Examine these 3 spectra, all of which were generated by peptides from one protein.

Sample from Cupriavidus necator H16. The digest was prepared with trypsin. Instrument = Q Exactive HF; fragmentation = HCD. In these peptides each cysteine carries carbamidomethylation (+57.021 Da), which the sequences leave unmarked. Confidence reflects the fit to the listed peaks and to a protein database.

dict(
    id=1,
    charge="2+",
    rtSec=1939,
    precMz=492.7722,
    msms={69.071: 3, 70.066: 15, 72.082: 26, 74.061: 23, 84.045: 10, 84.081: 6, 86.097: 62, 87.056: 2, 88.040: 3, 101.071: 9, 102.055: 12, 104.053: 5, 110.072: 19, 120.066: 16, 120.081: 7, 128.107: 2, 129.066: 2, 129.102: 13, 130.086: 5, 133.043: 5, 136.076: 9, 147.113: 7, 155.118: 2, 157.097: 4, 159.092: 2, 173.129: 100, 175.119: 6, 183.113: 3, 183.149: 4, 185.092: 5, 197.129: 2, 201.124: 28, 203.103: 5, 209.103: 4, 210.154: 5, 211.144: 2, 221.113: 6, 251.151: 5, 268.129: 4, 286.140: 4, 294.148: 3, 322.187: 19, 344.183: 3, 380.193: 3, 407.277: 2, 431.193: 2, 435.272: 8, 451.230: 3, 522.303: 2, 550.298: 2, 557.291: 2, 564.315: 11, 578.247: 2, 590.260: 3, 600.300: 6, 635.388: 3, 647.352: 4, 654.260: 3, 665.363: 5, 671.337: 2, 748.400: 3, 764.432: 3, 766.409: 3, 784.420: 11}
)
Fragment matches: 72.082 = immonium V, 74.061 = a1, 84.045 = immonium E-H2O, 86.097 = immonium L/I, 102.055 = y1-H2O, 110.072 = immonium H, 120.066 = y1, 173.129 = a2, 183.113 = b2-H2O, 201.124 = b2, 203.103 = y2-H2O, 209.103 = AH internal, 221.113 = y2, 251.151 = HL internal, 322.187 = LAH internal, 344.183 = LET internal, 380.193 = HLE internal, 435.272 = LAHL internal, 451.230 = AHLE internal, 522.303 = b5, 600.300 = y5, 635.388 = b6, 671.337 = y6, 764.432 = b7, 766.409 = y7-H2O, 784.420 = y7
Call: TVLAHLETT (very high)

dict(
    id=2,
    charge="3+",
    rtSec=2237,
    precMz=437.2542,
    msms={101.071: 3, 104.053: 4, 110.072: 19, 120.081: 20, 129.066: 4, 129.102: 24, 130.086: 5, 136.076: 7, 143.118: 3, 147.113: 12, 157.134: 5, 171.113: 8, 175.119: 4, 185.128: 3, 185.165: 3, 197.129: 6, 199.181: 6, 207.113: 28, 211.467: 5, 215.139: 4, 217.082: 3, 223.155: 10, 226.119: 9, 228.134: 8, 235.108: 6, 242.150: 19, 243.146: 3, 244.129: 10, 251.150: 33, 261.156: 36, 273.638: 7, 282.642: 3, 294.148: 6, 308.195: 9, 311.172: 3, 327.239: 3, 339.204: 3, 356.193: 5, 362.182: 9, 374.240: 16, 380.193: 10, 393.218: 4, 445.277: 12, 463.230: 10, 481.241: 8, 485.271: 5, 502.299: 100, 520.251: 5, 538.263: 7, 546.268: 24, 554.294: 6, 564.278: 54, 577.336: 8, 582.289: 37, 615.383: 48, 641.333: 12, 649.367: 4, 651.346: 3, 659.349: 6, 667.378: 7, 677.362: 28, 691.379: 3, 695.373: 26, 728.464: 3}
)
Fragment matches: 101.071 = GA-CO internal, 110.072 = immonium H, 129.066 = GA internal, 129.102 = y1-H2O, 130.086 = y1-NH3, 143.118 = IG-CO internal, 147.113 = y1, 157.134 = AL-CO internal, 171.113 = IG internal, 185.128 = AL internal, 197.129 = TI-H2O internal, 215.139 = TI internal, 223.155 = a2, 228.134 = LN internal, 242.150 = IGA internal, 243.146 = y2-H2O, 244.129 = y2-NH3, 251.150 = b2, 261.156 = y2, 282.642 = b5-H2O²⁺, 308.195 = y6²⁺, 356.193 = GALN internal, 362.182 = b3-H2O, 374.240 = y3, 380.193 = b3, 445.277 = y4, 463.230 = b4-H2O, 481.241 = b4, 485.271 = y5-NH3, 502.299 = y5, 554.294 = a5, 564.278 = b5-H2O, 582.289 = b5, 615.383 = y6, 667.378 = a6, 677.362 = b6-H2O, 695.373 = b6, 728.464 = y7
Call: HLETTIIGALNK (very high)

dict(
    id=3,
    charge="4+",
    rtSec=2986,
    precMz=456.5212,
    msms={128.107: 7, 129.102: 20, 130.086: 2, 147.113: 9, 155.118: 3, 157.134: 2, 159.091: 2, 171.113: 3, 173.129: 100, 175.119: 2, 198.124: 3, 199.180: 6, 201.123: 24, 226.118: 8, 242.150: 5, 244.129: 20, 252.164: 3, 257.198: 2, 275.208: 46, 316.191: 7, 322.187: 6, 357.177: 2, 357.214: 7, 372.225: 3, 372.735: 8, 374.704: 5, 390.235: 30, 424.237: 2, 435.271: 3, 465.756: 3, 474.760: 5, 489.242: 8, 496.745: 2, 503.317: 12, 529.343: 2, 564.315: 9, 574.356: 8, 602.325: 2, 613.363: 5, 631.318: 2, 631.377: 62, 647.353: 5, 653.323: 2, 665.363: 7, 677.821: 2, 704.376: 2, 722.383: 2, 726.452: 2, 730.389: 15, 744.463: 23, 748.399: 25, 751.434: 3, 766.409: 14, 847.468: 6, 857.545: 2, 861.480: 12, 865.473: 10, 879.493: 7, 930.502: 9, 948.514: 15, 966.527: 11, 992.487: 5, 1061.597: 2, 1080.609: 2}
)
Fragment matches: 129.102 = y1-H2O, 130.086 = y1-NH3, 147.113 = y1, 171.113 = IG internal, 173.129 = a2, 201.123 = b2, 242.150 = IGA internal, 244.129 = N[+0.9840]K internal, 252.164 = y4²⁺, 257.198 = y2-H2O, 275.208 = y2, 316.191 = y6²⁺, 322.187 = LAH internal, 357.177 = GALN[+0.9840] internal, 357.214 = LN[+0.9840]K internal, 372.225 = y3-H2O, 372.735 = y7²⁺, 390.235 = y3, 424.237 = b8-H2O²⁺, 435.271 = LAHL internal, 474.760 = b9-H2O²⁺, 503.317 = y4, 574.356 = y5, 631.377 = y6, 744.463 = y7, 847.468 = b8-H2O, 857.545 = y8, 865.473 = b8, 948.514 = b9-H2O, 966.527 = b9, 1061.597 = b10-H2O
Call: TVLAHLETTIIGALN[+0.9840]KK (very high)

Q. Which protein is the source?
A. DNA-binding protein (H16_B1248, Q0K1T6).

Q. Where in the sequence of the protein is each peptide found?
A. TVLAHLETT (77-85), TVLAHLETTIIGALNKK (77-93), HLETTIIGALNK (81-92).

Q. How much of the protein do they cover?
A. 11% of the sequence (17 out of 152 residues).